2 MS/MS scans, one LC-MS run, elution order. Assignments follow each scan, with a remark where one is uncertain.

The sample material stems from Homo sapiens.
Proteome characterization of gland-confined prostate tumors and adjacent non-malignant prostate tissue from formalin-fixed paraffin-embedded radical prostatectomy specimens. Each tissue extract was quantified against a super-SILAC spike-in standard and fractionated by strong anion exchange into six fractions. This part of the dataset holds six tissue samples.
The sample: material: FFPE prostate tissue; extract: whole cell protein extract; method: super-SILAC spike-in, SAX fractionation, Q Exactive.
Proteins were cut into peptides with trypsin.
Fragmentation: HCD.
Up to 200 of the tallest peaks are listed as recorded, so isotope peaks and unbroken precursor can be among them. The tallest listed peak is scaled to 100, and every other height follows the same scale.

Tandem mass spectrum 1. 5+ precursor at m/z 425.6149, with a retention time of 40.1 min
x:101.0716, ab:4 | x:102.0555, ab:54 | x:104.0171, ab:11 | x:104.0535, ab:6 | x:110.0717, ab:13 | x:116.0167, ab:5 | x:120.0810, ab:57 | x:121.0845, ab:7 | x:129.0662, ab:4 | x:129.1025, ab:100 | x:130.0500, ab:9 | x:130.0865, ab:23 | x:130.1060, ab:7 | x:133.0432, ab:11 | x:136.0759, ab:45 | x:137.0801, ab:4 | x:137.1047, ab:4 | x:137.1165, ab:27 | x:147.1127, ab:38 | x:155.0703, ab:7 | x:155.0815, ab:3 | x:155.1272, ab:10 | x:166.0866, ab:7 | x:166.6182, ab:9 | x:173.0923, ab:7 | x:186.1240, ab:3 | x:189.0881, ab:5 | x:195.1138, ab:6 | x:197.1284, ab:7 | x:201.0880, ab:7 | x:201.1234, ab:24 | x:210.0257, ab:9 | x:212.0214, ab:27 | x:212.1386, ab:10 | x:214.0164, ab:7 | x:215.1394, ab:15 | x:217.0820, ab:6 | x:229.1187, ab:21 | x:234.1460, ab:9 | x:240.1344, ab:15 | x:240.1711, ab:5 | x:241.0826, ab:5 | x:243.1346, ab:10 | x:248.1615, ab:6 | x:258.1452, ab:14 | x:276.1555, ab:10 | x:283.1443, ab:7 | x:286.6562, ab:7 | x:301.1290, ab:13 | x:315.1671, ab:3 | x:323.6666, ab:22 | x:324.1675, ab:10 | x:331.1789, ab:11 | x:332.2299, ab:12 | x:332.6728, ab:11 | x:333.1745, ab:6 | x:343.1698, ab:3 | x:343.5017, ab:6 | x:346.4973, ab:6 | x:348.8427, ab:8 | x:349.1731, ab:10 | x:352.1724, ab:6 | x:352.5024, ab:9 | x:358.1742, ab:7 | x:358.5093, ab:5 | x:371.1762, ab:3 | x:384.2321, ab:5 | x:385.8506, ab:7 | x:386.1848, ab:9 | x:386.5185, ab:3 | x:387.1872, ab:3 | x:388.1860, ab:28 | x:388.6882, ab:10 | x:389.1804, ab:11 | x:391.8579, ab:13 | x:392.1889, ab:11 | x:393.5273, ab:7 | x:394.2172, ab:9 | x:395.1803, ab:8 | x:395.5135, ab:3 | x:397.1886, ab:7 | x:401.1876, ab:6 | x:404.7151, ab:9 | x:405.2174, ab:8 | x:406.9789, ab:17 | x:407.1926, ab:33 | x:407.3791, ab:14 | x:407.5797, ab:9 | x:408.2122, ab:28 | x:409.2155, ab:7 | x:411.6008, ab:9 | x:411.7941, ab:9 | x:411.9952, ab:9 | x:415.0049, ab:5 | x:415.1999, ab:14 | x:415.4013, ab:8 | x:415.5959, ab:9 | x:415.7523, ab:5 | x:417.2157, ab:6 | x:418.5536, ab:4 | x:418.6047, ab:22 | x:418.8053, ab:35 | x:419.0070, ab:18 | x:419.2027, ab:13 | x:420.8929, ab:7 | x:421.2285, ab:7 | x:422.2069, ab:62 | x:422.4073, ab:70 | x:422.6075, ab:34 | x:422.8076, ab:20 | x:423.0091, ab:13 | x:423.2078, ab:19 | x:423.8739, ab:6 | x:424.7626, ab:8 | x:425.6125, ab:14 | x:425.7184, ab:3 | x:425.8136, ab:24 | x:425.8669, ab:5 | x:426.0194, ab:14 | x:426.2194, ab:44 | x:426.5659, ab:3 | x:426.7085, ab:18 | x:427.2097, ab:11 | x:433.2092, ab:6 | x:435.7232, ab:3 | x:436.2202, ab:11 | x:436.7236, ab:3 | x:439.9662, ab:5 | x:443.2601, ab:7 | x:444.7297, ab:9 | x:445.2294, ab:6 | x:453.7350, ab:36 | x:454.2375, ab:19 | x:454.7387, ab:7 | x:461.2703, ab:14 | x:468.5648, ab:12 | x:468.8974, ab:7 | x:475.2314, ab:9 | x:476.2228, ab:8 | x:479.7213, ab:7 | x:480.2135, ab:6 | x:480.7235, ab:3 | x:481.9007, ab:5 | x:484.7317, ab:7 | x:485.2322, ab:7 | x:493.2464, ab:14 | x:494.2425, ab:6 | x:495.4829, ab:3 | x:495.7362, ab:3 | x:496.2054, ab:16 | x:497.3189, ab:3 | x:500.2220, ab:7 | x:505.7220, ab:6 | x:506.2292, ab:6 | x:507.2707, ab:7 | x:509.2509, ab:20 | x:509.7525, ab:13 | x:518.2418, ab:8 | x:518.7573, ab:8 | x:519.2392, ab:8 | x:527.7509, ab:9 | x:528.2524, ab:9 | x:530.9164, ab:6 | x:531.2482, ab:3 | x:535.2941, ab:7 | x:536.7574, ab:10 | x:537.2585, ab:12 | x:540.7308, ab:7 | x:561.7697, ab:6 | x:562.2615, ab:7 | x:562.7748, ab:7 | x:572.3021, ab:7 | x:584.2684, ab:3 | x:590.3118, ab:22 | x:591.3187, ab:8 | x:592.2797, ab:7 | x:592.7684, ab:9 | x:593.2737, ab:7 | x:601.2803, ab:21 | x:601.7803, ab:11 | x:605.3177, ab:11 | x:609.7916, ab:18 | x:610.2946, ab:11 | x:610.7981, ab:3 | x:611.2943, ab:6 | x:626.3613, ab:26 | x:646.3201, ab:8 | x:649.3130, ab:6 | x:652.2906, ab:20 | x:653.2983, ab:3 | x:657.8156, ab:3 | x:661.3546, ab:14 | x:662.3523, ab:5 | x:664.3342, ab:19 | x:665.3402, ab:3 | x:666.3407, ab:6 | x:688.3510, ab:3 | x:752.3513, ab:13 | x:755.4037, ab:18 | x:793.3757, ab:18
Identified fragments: 101.0716 = imm. Q | 102.0555 = imm. E | 104.0535 = imm. M | 129.1025 = b2++ | 130.0865 = y1-NH3 | 147.1127 = y1 | 240.1711 = b2-NH3 | 258.1452 = y2-H2O | 276.1555 = y2 | 323.6666 = y5-H2O++ | 324.1675 = y5-H2O++ M+1 | 332.6728 = y5++ | 333.1745 = y5++ M+1 | 358.1742 = int(KDN) | 387.1872 = int(EEK) | 388.1860 = y6-H2O++ | 388.6882 = y6-H2O++ M+1 | 389.1804 = y3-H2O | 397.1886 = y6++ | 407.1926 = y3 | 422.2069 = parent-NH3^5 | 422.4073 = parent-NH3^5 M+1 | 422.6075 = parent-NH3^5 M+2 | 422.8076 = parent-NH3^5 M+3 | 425.6125 = parent^5 | 425.8136 = parent^5 M+1 | 435.7232 = b7-H2O++ | 436.2202 = b7-NH3++ | 436.7236 = b7-NH3++ M+1 | 444.7297 = b7++ | 445.2294 = b7++ M+1 | 453.7350 = y7++ | 454.2375 = y7++ M+1 | 454.7387 = y7++ M+2 | 493.2464 = b8-NH3++ | 509.2509 = y8-H2O++ | 509.7525 = y8-H2O++ M+1 | 535.2941 = y4 | 536.7574 = b9-NH3++ | 537.2585 = b9-NH3++ M+1 | 561.7697 = y9++ | 601.2803 = b10-NH3++ | 601.7803 = b10-NH3++ M+1 | 609.7916 = b10++ | 610.2946 = b10++ M+1 | 610.7981 = b10++ M+2 | 646.3201 = y5-H2O | 657.8156 = b11-NH3++ | 664.3342 = y5 | 665.3402 = y5 M+1 | 666.3407 = b11++ | 793.3757 = y6
Candidate peptides:
#1 KKQMEKDNSELEEKMEK (confident, 99%)
Share of listed intensity explained: 39%
Taxon: Homo sapiens
Precursor neutral mass: 2123.038 Da

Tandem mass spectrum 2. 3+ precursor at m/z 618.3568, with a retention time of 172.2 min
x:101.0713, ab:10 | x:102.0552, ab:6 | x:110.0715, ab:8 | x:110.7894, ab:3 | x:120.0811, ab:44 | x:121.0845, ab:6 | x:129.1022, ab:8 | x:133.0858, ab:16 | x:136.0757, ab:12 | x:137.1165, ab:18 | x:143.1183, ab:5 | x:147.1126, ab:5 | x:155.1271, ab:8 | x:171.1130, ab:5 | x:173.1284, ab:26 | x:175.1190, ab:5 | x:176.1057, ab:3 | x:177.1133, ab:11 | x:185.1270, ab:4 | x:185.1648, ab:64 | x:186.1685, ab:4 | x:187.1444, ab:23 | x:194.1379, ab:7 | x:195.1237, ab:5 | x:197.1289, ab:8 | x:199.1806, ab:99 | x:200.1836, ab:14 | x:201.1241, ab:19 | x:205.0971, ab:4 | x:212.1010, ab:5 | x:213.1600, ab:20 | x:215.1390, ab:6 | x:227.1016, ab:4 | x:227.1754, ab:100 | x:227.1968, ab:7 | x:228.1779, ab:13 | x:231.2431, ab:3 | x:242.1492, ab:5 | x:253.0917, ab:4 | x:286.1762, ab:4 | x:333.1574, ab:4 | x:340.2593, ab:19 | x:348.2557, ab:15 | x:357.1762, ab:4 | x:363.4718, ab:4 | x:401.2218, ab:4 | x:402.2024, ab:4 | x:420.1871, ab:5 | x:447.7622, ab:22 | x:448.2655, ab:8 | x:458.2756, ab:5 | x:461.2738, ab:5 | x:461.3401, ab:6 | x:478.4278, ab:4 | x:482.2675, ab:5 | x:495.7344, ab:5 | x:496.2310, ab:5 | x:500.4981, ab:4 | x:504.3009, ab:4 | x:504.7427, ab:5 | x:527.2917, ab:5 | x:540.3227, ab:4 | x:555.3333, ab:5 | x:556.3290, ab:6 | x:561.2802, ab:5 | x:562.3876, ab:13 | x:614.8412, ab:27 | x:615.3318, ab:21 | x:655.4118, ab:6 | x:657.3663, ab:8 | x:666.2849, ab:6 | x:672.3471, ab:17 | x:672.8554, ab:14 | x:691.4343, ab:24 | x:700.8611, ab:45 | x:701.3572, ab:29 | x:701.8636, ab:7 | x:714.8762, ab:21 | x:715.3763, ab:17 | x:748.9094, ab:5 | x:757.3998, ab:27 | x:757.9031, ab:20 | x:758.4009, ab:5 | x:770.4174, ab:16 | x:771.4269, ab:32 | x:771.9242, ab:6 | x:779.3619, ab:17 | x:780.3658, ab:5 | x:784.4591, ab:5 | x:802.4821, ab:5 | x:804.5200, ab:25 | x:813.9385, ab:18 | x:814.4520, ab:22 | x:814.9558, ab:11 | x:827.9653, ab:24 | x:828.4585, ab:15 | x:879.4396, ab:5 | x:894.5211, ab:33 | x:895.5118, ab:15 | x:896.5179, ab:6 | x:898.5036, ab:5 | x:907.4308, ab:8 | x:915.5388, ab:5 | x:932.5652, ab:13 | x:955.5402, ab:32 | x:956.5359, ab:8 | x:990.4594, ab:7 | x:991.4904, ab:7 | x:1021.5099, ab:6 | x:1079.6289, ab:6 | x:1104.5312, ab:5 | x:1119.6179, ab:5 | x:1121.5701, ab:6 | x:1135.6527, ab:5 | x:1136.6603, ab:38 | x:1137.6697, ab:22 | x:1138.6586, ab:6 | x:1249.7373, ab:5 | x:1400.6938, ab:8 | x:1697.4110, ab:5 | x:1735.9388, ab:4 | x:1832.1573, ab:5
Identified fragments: 120.0811 = imm. F | 121.0845 = imm. F M+1 | 175.1190 = y1 | 199.1806 = a2 | 200.1836 = a2 M+1 | 227.1754 = b2 | 228.1779 = b2 M+1 | 340.2593 = b3 | 614.8412 = y11++ | 672.3471 = y12++ | 700.8611 = y13++ | 701.3572 = y13++ M+1 | 701.8636 = y13++ M+2 | 757.3998 = y14++ | 757.9031 = y14++ M+1 | 758.4009 = y14++ M+2 | 770.4174 = y6 | 813.9385 = y15++ | 898.5036 = y7 | 955.5402 = b10 | 956.5359 = b10 M+1 | 1400.6938 = y13
Candidate peptides:
#1 LLIIGN[+0.9840]SSVGKTSFLFR (possible, 50%)
#2 LLLIGN[+0.9840]SSVGKTSFLFR (unlikely, 25%)
#3 ILIIGN[+0.9840]SSVGKTSFLFR (unlikely, 25%)
Mass alone cannot separate the I and L versions.
Precursor neutral mass: 1852.049 Da